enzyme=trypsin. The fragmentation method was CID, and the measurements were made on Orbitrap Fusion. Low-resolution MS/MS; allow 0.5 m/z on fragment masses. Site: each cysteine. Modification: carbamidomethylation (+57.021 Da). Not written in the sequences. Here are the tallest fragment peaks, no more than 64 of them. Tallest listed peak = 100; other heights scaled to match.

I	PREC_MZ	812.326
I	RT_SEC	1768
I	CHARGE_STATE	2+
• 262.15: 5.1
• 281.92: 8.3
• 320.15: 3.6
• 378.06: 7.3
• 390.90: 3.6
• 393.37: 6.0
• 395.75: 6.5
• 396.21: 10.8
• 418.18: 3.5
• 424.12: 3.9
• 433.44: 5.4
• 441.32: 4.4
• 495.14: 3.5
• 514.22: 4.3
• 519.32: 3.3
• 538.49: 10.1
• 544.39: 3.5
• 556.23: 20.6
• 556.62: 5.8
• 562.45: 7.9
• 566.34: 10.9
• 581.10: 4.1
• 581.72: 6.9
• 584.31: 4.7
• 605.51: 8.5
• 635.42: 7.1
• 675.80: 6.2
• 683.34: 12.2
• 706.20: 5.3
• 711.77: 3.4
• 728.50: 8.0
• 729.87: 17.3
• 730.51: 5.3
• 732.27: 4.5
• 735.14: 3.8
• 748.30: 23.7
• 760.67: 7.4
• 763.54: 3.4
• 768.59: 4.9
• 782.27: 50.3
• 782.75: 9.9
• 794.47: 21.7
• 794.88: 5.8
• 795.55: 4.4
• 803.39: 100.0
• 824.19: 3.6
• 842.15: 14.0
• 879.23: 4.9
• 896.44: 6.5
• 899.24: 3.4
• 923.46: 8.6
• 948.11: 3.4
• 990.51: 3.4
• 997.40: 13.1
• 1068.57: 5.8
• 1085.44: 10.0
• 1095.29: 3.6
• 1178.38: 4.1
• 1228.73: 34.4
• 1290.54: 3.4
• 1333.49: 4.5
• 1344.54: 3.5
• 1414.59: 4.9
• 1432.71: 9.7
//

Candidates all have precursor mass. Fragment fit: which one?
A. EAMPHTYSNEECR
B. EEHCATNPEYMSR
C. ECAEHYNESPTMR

B, that is, EEHCATNPEYMSR. Matched ions (b and y): 4 for A, 13 for B and 4 for C.

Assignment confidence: firm
Annotated peaks: 262.15: y(2) | 393.37: y(3) | 782.27: y(6) | 896.44: y(7) | 997.40: y(8) | 1228.73: y(10) | 683.34: y(11)++ | 748.30: y(12)++ | 396.21: b(3) | 728.50: b(6) | 842.15: b(7) | 378.06: b(3)-H2O | 1344.54: b(11)-H2O | 1432.71: b(12)-NH3 | 556.23: b(4) or y(4) | 803.39: prec-H2O++